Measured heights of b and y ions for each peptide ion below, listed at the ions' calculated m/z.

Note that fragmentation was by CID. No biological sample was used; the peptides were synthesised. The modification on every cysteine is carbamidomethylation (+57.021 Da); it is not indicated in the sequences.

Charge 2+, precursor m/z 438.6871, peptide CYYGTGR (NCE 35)
m/z 232.140; intensity 4; annotation y2+ | m/z 277.140; intensity 2; annotation y5++ | m/z 324.101; intensity 31; annotation b2+ | m/z 333.188; intensity 4; annotation y3+ | m/z 390.210; intensity 41; annotation y4+
m/z 487.165; intensity 18; annotation b3+ | m/z 544.186; intensity 1; annotation b4+ | m/z 553.273; intensity 100; annotation y5+ | m/z 716.336; intensity 3; annotation y6+

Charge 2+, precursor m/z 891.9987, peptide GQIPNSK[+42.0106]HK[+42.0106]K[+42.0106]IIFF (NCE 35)
m/z 313.155; intensity 3; annotation y2+ | m/z 426.239; intensity 2; annotation y3+ | m/z 539.323; intensity 2; annotation y4+ | m/z 622.841; intensity 8; annotation b10++ | m/z 679.383; intensity 43; annotation b11++
m/z 709.428; intensity 1; annotation y5+ | m/z 735.925; intensity 100; annotation b12++ | m/z 742.917; intensity 25; annotation y11++ | m/z 767.405; intensity 1; annotation b7+ | m/z 799.459; intensity 5; annotation y12++
m/z 809.459; intensity 78; annotation b13++ | m/z 1016.593; intensity 1; annotation y7+ | m/z 1074.569; intensity 1; annotation b9+ | m/z 1244.675; intensity 5; annotation b10+ | m/z 1357.759; intensity 10; annotation b11+
m/z 1470.843; intensity 2; annotation b12+ | m/z 1484.826; intensity 2; annotation y11+

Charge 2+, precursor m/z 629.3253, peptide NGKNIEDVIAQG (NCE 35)
m/z 204.098; intensity 12; annotation y2+ | m/z 275.135; intensity 23; annotation y3+ | m/z 300.167; intensity 1; annotation b3+ | m/z 388.219; intensity 20; annotation y4+ | m/z 414.210; intensity 2; annotation b4+
m/z 435.719; intensity 14; annotation b8++ | m/z 487.287; intensity 8; annotation y5+ | m/z 492.261; intensity 48; annotation b9++ | m/z 527.294; intensity 65; annotation b5+ | m/z 543.793; intensity 3; annotation y10++
m/z 572.304; intensity 4; annotation y11++ | m/z 591.809; intensity 100; annotation b11++ | m/z 602.314; intensity 15; annotation y6+ | m/z 656.336; intensity 23; annotation b6+ | m/z 731.357; intensity 10; annotation y7+
m/z 771.363; intensity 12; annotation b7+ | m/z 844.441; intensity 1; annotation y8+ | m/z 870.432; intensity 64; annotation b8+ | m/z 958.484; intensity 2; annotation y9+ | m/z 983.516; intensity 94; annotation b9+
m/z 1054.553; intensity 53; annotation b10+

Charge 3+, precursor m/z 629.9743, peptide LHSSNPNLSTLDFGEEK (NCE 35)
m/z 251.150; intensity 7; annotation b2+ | m/z 375.680; intensity 29; annotation b7++ | m/z 405.198; intensity 14; annotation y3+ | m/z 419.203; intensity 14; annotation y7++ | m/z 432.222; intensity 86; annotation b8++
m/z 462.219; intensity 21; annotation y4+ | m/z 469.727; intensity 21; annotation y8++ | m/z 475.738; intensity 29; annotation b9++ | m/z 513.243; intensity 29; annotation y9++ | m/z 526.262; intensity 36; annotation b10++
m/z 539.257; intensity 21; annotation b5+ | m/z 569.785; intensity 14; annotation y10++ | m/z 582.804; intensity 64; annotation b11++ | m/z 609.288; intensity 43; annotation y5+ | m/z 640.318; intensity 14; annotation b12++
m/z 675.333; intensity 21; annotation y12++ | m/z 713.852; intensity 21; annotation b13++ | m/z 724.315; intensity 100; annotation y6+ | m/z 742.362; intensity 36; annotation b14++ | m/z 750.353; intensity 36; annotation b7+
m/z 806.884; intensity 21; annotation b15++ | m/z 837.399; intensity 71; annotation y7+ | m/z 863.437; intensity 21; annotation b8+ | m/z 871.405; intensity 21; annotation b16++ | m/z 938.447; intensity 43; annotation y8+
m/z 950.469; intensity 7; annotation b9+ | m/z 1025.479; intensity 71; annotation y9+

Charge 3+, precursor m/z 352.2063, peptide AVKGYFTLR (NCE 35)
m/z 144.605; intensity 3; annotation y2++ | m/z 171.113; intensity 14; annotation b2+ | m/z 175.119; intensity 9; annotation y1+ | m/z 195.129; intensity 18; annotation y3++ | m/z 260.150; intensity 6; annotation b5++
m/z 268.663; intensity 27; annotation y4++ | m/z 288.203; intensity 39; annotation y2+ | m/z 333.684; intensity 57; annotation b6++ | m/z 384.208; intensity 18; annotation b7++ | m/z 389.251; intensity 100; annotation y3+
m/z 440.750; intensity 3; annotation b8++ | m/z 442.753; intensity 83; annotation y7++ | m/z 492.287; intensity 19; annotation y8++ | m/z 519.293; intensity 22; annotation b5+ | m/z 536.319; intensity 8; annotation y4+
m/z 666.361; intensity 10; annotation b6+

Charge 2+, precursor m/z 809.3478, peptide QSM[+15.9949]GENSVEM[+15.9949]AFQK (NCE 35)
m/z 275.171; intensity 6; annotation y2+ | m/z 420.155; intensity 9; annotation b4+ | m/z 422.240; intensity 19; annotation y3+ | m/z 493.277; intensity 22; annotation y4+ | m/z 549.197; intensity 6; annotation b5+
m/z 628.285; intensity 6; annotation y11++ | m/z 640.312; intensity 31; annotation y5+ | m/z 663.240; intensity 9; annotation b6+ | m/z 701.802; intensity 44; annotation y12++ | m/z 745.319; intensity 22; annotation y13++
m/z 750.272; intensity 6; annotation b7+ | m/z 769.355; intensity 100; annotation y6+ | m/z 849.341; intensity 6; annotation b8+ | m/z 868.423; intensity 31; annotation y7+ | m/z 955.455; intensity 38; annotation y8+
m/z 978.383; intensity 3; annotation b9+ | m/z 1069.498; intensity 53; annotation y9+ | m/z 1125.419; intensity 3; annotation b10+ | m/z 1196.456; intensity 6; annotation b11+ | m/z 1198.541; intensity 16; annotation y10+
m/z 1255.562; intensity 25; annotation y11+ | m/z 1343.524; intensity 6; annotation b12+ | m/z 1402.598; intensity 6; annotation y12+ | m/z 1471.583; intensity 6; annotation b13+

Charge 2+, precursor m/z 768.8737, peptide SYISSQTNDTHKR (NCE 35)
m/z 251.103; intensity 10; annotation b2+ | m/z 364.187; intensity 9; annotation b3+ | m/z 436.223; intensity 18; annotation y7++ | m/z 440.273; intensity 6; annotation y3+ | m/z 500.252; intensity 4; annotation y8++
m/z 538.251; intensity 15; annotation b5+ | m/z 541.320; intensity 50; annotation y4+ | m/z 543.768; intensity 34; annotation y9++ | m/z 587.284; intensity 100; annotation y10++ | m/z 643.826; intensity 91; annotation y11++
m/z 656.347; intensity 29; annotation y5+ | m/z 666.309; intensity 36; annotation b6+ | m/z 681.818; intensity 15; annotation b12++ | m/z 725.358; intensity 60; annotation y12++ | m/z 871.438; intensity 42; annotation y7+
m/z 996.427; intensity 9; annotation b9+ | m/z 999.497; intensity 21; annotation y8+ | m/z 1086.529; intensity 38; annotation y9+ | m/z 1173.561; intensity 41; annotation y10+ | m/z 1234.533; intensity 27; annotation b11+

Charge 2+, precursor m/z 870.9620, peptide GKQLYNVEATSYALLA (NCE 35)
m/z 387.260; intensity 1; annotation y4+ | m/z 427.266; intensity 2; annotation b4+ | m/z 550.324; intensity 2; annotation y5+ | m/z 590.330; intensity 7; annotation b5+ | m/z 637.356; intensity 3; annotation y6+
m/z 677.836; intensity 1; annotation b12++ | m/z 704.373; intensity 9; annotation b6+ | m/z 713.354; intensity 9; annotation b13++ | m/z 738.403; intensity 5; annotation y7+ | m/z 769.896; intensity 38; annotation b14++
m/z 803.441; intensity 23; annotation b7+ | m/z 809.440; intensity 7; annotation y8+ | m/z 826.438; intensity 100; annotation b15++ | m/z 932.484; intensity 11; annotation b8+ | m/z 938.483; intensity 6; annotation y9+
m/z 1003.521; intensity 8; annotation b9+ | m/z 1037.551; intensity 2; annotation y10+ | m/z 1104.568; intensity 10; annotation b10+ | m/z 1151.594; intensity 2; annotation y11+ | m/z 1191.600; intensity 3; annotation b11+
m/z 1314.658; intensity 2; annotation y12+ | m/z 1354.664; intensity 5; annotation b12+ | m/z 1425.701; intensity 7; annotation b13+ | m/z 1538.785; intensity 6; annotation b14+